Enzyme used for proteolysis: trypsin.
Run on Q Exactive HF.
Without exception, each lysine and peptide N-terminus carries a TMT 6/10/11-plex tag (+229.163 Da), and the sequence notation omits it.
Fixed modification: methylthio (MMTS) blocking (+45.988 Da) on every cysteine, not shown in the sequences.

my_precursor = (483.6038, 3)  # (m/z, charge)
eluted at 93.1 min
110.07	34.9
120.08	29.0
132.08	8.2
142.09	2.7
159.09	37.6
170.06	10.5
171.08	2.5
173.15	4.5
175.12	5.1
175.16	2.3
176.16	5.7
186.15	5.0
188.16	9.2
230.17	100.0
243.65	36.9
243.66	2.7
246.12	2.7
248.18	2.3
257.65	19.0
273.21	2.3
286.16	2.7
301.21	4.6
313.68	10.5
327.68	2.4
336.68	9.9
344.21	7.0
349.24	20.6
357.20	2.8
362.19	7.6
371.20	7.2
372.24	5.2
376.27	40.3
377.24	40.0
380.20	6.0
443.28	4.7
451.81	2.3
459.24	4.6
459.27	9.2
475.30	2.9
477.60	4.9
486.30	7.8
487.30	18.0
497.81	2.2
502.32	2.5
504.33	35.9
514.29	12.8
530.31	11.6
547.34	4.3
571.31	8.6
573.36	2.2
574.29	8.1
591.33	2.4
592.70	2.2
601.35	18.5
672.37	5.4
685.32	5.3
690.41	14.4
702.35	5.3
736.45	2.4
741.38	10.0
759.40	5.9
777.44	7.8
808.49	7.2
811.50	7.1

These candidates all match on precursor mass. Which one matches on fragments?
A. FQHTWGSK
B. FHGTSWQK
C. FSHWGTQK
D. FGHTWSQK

Best fit: B
Per candidate, the matched b and y ions number 2 for A, 13 for B, 3 for C and 8 for D.

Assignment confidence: 0.99
What each peak is:
230.17,intact tag
376.27,y1
377.24,b1
159.09,imm(W)
504.33,y2
110.07,imm(H)
120.08,imm(F)
349.24,a1
257.65,b2++
487.30,y2-NH3
690.41,y3
514.29,b2
741.38,b5-H2O
336.68,b4++
571.31,b3
777.44,y4
486.30,a2
371.20,b5-H2O++
380.20,b5++
759.40,b5
672.37,b4
477.60,parent-H2O+++
286.16,b3++
327.68,b4-H2O++